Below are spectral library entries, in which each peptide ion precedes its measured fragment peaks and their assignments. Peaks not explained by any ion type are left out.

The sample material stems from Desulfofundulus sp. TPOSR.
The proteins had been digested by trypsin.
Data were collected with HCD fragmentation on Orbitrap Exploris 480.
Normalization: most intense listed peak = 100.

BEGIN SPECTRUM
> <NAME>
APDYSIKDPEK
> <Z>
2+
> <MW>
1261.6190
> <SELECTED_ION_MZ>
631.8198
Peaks
(129.103, 33%) y1-H2O
(130.087, 11%) y1-NH3
(136.076, 6%) immonium Y
(141.103, 27%) a2
(147.114, 36%) y1
(169.098, 14%) b2
(185.093, 5%) int(PD-CO)
(199.108, 9%) int(PE-CO)
(213.088, 23%) int(PD)
(227.103, 14%) int(PE)
(251.104, 5%) int(YS)
(258.145, 6%) y2-H2O
(276.157, 12%) y2
(284.125, 24%) b3
(355.197, 4%) y3-H2O
(373.210, 100%) y3
(376.150, 9%) int(PDY)
(419.195, 14%) a4
(444.244, 5%) int(SIKD)
(447.187, 7%) b4
(463.183, 5%) int(PDYS)
(470.220, 3%) y4-H2O
(488.236, 15%) y4
(490.261, 7%) y8²⁺
(516.213, 4%) b5-H2O
(534.223, 5%) b5
(547.773, 9%) y9²⁺
(587.291, 7%) y10-H2O²⁺
(596.301, 69%) y10²⁺
(616.334, 16%) y5
(622.815, 9%) p-H2O²⁺
(629.288, 5%) b6-H2O
(775.395, 5%) b7
(816.449, 39%) y7
(872.422, 12%) b8-H2O
(873.408, 5%) b8-NH3
(890.430, 46%) b8
(979.515, 28%) y8
(1094.539, 36%) y9
(1116.522, 5%) b10
(1191.589, 6%) y10
END SPECTRUM
Match confidence: 99%

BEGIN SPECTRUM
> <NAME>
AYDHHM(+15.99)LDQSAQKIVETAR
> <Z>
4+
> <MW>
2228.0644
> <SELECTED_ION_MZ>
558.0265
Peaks
(101.071, 14%) immonium Q
(110.072, 11%) immonium H
(136.076, 38%) immonium Y
(175.120, 13%) y1
(207.114, 44%) a2
(235.108, 6%) b2
(253.094, 7%) int(DH)
(279.100, 3%) int(YD)
(347.205, 17%) y3
(386.149, 9%) b6²⁺
(408.757, 5%) y7²⁺
(463.783, 4%) y8-H2O²⁺
(464.272, 7%) y8-NH3²⁺
(476.248, 39%) y4
(500.206, 24%) b8²⁺
(508.303, 4%) y9²⁺
(551.818, 12%) y10²⁺
(564.231, 13%) b9²⁺
(575.317, 100%) y5
(581.639, 5%) y15³⁺
(598.745, 19%) b10-H2O²⁺
(606.849, 6%) y11-H2O²⁺
(607.336, 15%) y11-NH3²⁺
(615.845, 10%) y11²⁺
(624.256, 10%) b5
(627.321, 10%) y16³⁺
(634.261, 15%) b11-H2O²⁺
(643.265, 8%) b11²⁺
(664.853, 4%) y12-NH3²⁺
(665.665, 20%) y17³⁺
(673.360, 14%) y12²⁺
(688.401, 56%) y6
(707.298, 11%) b12²⁺
(720.021, 13%) y18³⁺
(729.902, 6%) y13²⁺
(771.422, 6%) y14-CH4SO²⁺
(803.428, 4%) y14²⁺
(816.495, 20%) y7
(871.959, 5%) y15²⁺
(944.551, 7%) y8
(999.392, 6%) b8
(1015.603, 4%) y9
END SPECTRUM
Match confidence: 99%

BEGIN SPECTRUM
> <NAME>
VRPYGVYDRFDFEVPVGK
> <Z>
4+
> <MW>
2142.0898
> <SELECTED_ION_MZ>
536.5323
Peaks
(102.055, 16%) immonium E
(120.081, 23%) immonium F
(129.103, 22%) y1-H2O
(130.087, 5%) y1-NH3
(136.076, 22%) immonium Y
(147.114, 9%) y1
(169.134, 16%) int(VP-CO)
(186.124, 8%) y2-H2O
(197.129, 14%) int(VP)
(200.632, 31%) y4²⁺
(204.135, 49%) y2
(239.151, 15%) b2-NH3
(254.150, 8%) int(PVG)
(256.178, 9%) b2
(287.162, 6%) b5²⁺
(303.203, 14%) y3
(336.697, 3%) b6²⁺
(378.167, 3%) int(VYD)
(382.247, 5%) y4-H2O
(383.235, 2%) y4-NH3
(400.257, 89%) y4
(488.303, 2%) a4
(499.326, 16%) y5
(516.295, 4%) b4
(545.320, 12%) a5
(573.316, 74%) b5
(597.325, 5%) y10²⁺
(628.366, 3%) y6
(644.389, 12%) a6
(654.839, 11%) y11²⁺
(672.384, 21%) b6
(684.840, 70%) b11²⁺
(727.861, 4%) y12-NH3²⁺
(736.367, 46%) y12²⁺
(758.377, 33%) b12²⁺
(775.439, 3%) y7
(813.887, 2%) b13-H2O²⁺
(822.897, 100%) b13²⁺
(872.435, 5%) b14²⁺
(872.936, 6%) b14²⁺ 13C
(950.487, 5%) b8
END SPECTRUM
Match confidence: 99%